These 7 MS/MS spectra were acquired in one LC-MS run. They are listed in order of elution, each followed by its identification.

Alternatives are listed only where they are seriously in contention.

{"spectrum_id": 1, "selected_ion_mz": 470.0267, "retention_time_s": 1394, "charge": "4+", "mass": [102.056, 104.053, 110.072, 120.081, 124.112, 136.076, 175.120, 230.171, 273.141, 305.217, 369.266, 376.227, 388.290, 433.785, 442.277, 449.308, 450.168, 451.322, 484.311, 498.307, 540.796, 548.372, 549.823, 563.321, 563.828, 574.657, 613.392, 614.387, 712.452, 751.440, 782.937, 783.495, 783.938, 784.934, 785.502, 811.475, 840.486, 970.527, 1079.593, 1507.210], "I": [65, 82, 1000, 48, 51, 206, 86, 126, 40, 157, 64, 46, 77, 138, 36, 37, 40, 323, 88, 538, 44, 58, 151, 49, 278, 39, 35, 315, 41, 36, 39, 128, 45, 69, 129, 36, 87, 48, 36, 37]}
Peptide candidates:
1. (tmtpro)-K(tmtpro)EEMHYK(tmtpro): 0.99
Peak assignments:
  451.322 y1
  614.387 y2
  751.440 y3
  376.227 y3^2
  369.266 b1^2
  433.785 b2^2
  498.307 b3^2
  563.828 b4^2
  102.056 imm. E
  104.053 imm. M
  110.072 imm. H
  136.076 imm. Y
  305.217 tag ion

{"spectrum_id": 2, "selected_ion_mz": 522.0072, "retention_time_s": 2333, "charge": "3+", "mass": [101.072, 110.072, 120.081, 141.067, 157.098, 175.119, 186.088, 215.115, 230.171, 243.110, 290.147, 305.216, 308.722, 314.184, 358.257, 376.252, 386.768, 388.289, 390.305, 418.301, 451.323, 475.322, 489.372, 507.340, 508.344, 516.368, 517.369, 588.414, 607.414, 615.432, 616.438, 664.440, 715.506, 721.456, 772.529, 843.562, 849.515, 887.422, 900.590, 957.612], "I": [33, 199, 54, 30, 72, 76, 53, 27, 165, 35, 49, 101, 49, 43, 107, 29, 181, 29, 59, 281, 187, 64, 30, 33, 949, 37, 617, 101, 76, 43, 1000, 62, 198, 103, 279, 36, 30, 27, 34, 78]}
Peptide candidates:
1. (tmtpro)-LVVVGAGGVGK(tmtpro): 0.90
Peak assignments:
  451.323 y1
  508.344 y2
  607.414 y3
  664.440 y4
  721.456 y5
  849.515 y7
  418.301 b1
  517.369 b2
  616.438 b3
  715.506 b4
  772.529 b5
  843.562 b6
  900.590 b7
  957.612 b8
  390.305 a1
  489.372 a2
  157.098 int. VG
  186.088 int. GAG
  243.110 int. GAGG
  305.216 tag ion

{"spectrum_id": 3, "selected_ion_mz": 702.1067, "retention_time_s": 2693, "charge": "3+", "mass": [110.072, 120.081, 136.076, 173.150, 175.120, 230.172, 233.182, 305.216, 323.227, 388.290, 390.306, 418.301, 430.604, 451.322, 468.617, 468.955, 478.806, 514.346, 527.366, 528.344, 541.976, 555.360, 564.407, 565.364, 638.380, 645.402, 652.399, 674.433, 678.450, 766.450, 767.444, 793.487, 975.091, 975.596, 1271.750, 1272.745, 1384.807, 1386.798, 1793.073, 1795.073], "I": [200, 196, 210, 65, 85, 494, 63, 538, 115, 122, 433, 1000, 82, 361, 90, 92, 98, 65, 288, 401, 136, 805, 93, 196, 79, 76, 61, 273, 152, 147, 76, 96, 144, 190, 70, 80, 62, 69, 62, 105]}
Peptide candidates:
1. (tmtpro)-LFSNLK(tmtpro)DNLK(tmtpro): 0.99
Peak assignments:
  451.322 y1
  564.407 y2
  678.450 y3
  793.487 y4
  418.301 b1
  565.364 b2
  652.399 b3
  766.450 b4
  390.306 a1
  120.081 imm. F
  305.216 tag ion

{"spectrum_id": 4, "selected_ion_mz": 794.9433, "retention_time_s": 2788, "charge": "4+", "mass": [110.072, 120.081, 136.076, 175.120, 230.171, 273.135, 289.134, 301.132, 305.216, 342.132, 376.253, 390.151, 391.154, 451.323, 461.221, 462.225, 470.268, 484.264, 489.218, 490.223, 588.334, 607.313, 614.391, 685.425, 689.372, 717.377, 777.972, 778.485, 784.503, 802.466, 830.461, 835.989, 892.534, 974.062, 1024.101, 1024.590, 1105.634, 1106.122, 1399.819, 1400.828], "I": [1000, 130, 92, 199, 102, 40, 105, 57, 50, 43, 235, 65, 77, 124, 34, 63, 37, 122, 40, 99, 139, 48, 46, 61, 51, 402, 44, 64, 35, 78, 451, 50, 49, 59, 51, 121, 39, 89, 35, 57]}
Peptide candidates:
1. (tmtpro)-APDELHYTYLDTFGRPVIVAYK(tmtpro): 0.99
Peak assignments:
  451.323 y1
  614.391 y2
  685.425 y3
  784.503 y4
  777.972 y11^2
  376.253 b1
  588.334 b3
  717.377 b4
  830.461 b5
  484.264 b6^2
  607.313 b8-H2O^2
  802.466 a5
  273.135 int. HY-CO
  301.132 int. HY
  342.132 int. PDE
  110.072 imm. H
  120.081 imm. F
  136.076 imm. Y
  305.216 tag ion

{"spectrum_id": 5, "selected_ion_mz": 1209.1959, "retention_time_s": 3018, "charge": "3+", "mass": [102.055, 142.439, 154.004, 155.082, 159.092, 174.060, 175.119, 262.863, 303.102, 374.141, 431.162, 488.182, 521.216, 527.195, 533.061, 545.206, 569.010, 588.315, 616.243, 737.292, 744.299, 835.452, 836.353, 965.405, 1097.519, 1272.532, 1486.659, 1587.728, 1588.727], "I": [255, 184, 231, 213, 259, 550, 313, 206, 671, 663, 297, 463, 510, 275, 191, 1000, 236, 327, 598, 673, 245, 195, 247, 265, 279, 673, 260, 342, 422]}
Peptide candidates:
1. (ac)-MEAGGGAGAGAAGWSC(cam)PGPGPTVTTLGSYEVSEGC(cam)ER: 0.90
Peak assignments:
  175.119 y1
  521.216 y4
  737.292 y6
  836.353 y7
  965.405 y8
  1272.532 y11
  1486.659 y13
  174.060 b1
  303.102 b2
  374.141 b3
  431.162 b4
  488.182 b5
  545.206 b6
  616.243 b7
  744.299 b9
  527.195 b6-H2O
  155.082 int. PG
  102.055 imm. E
  159.092 imm. W

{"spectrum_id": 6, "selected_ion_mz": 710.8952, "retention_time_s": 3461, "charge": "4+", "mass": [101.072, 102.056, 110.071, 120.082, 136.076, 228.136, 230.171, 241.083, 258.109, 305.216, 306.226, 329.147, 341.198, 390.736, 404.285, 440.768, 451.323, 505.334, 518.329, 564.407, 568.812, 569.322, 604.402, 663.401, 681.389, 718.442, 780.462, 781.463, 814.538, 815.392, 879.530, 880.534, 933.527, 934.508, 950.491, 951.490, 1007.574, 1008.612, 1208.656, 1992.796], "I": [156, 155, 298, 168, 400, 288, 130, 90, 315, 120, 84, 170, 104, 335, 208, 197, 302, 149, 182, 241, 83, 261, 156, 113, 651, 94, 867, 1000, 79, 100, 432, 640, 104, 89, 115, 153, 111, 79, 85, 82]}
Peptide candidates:
1. (tmtpro)-VTVNTNMTDLNDYLQHILK(tmtpro): 0.90
Peak assignments:
  451.323 y1
  564.407 y2
  404.285 b1
  505.334 b2
  604.402 b3
  718.442 b4
  933.527 b6
  101.072 imm. Q
  110.071 imm. H
  136.076 imm. Y
  305.216 tag ion

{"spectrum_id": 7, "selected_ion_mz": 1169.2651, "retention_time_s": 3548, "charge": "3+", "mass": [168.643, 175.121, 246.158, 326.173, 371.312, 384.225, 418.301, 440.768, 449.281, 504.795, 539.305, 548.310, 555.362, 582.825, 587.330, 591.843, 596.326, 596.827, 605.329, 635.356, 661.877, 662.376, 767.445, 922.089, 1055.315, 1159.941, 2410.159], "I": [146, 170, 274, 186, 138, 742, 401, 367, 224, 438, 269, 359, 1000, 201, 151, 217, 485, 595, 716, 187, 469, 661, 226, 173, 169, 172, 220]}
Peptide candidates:
1. (tmtpro)-LHPDLQSNLLQVDSEFTEEEIEFLEAR: 0.90
Peak assignments:
  175.121 y1
  246.158 y2
  635.356 y5
  418.301 b1
  555.362 b2
  767.445 b4
  384.225 b4^2
  440.768 b5^2
  504.795 b6^2
  548.310 b7^2
  605.329 b8^2
  661.877 b9^2
  539.305 b7-H2O^2
  596.326 b8-H2O^2
  596.827 b8-NH3^2
  326.173 int. PDL
  662.376 b9^2 iso1

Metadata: Sample source (organism): Mus musculus. The protease used was trypsin. The data come from Orbitrap Fusion Lumos.